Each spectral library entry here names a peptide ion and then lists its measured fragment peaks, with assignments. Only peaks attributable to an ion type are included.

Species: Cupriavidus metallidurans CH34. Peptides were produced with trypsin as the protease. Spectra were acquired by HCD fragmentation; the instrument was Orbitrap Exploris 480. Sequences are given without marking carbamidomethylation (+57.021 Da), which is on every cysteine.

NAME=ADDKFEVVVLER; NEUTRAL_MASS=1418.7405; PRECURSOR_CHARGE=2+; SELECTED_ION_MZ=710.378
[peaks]
'159.077' '418' = a2
'175.119' '2365' = y1
'187.071' '702' = b2
'244.129' '2435' = internal DK
'277.118' '303' = internal FE
'287.136' '279' = y2-NH3
'302.098' '554' = b3
'304.163' '536' = y2
'359.157' '323' = internal DDK
'391.196' '385' = internal DKF
'400.219' '450' = y3-NH3
'412.185' '338' = b4-H2O
'417.245' '921' = y3
'430.193' '552' = b4
'475.254' '354' = internal FEVV
'516.313' '1535' = y4
'549.267' '380' = a5
'559.250' '1103' = b5-H2O
'559.832' '740' = y9++
'577.261' '1423' = b5
'615.381' '2907' = y5
'617.345' '486' = y10++
'706.303' '635' = b6
'714.451' '3886' = y6
'805.375' '382' = b7
'825.481' '420' = y7-H2O
'843.493' '7284' = y7
'990.561' '9999' = y8
'1118.656' '454' = y9
'1233.683' '387' = y10
Probability correct: 0.99

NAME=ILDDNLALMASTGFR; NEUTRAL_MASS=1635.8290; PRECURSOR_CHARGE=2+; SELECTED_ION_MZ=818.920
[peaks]
'175.119' '2580' = y1
'199.180' '5449' = a2
'227.175' '2455' = b2
'345.105' '1529' = internal DDN
'458.187' '1648' = internal LDDN
'567.287' '1843' = y5
'638.327' '2556' = y6
'769.363' '5419' = y7
'882.447' '5683' = y8
'953.486' '9999' = y9
'1066.575' '2394' = y10
'1180.611' '2090' = y11
'1295.646' '1460' = y12
'1410.665' '4470' = y13
Probability correct: 0.99

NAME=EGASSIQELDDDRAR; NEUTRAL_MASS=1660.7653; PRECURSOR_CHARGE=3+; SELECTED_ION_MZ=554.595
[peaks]
'159.076' '2528' = a2
'169.061' '3436' = b2-H2O
'175.119' '6106' = y1
'187.071' '3189' = b2
'240.098' '4484' = b3-H2O
'259.145' '4949' = y4++
'316.658' '4726' = y5++
'402.254' '3178' = y3
'430.714' '3936' = y7++
'495.236' '4340' = y8++
'550.255' '4191' = y9-H2O++
'550.753' '9823' = y9-NH3++
'559.266' '9999' = y9++
'615.809' '8834' = y10++
'659.323' '8281' = y11++
'702.841' '7941' = y12++
'738.356' '2641' = y13++
Probability correct: 0.99

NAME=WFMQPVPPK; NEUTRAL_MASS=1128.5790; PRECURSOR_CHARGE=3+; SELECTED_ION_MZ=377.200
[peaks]
'120.081' '439' = imm. F
'129.102' '1578' = y1-H2O
'130.086' '853' = y1-NH3
'147.112' '2073' = y1
'159.092' '2179' = imm. W
'169.133' '2932' = internal PV-CO
'171.113' '682' = y3++
'195.113' '605' = internal PP
'197.127' '483' = internal PV
'226.154' '1317' = y2-H2O
'244.165' '7841' = y2
'260.107' '663' = internal MQ
'306.160' '3735' = a2
'334.155' '4975' = b2
'341.218' '9999' = y3
'465.194' '1772' = b3
'576.226' '1217' = b4-NH3
'593.256' '542' = b4
Probability correct: 0.99

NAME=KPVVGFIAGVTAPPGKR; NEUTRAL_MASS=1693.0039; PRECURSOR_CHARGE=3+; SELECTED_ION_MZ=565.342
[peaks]
'175.119' '7718' = y1
'272.160' '2953' = internal VTA
'277.674' '3823' = y5++
'457.290' '2260' = y4
'554.340' '9999' = y5
'625.375' '3469' = y6
'628.379' '2586' = b6
'726.424' '5895' = y7
'741.465' '2145' = b7
'869.527' '4009' = b9
Probability correct: 0.99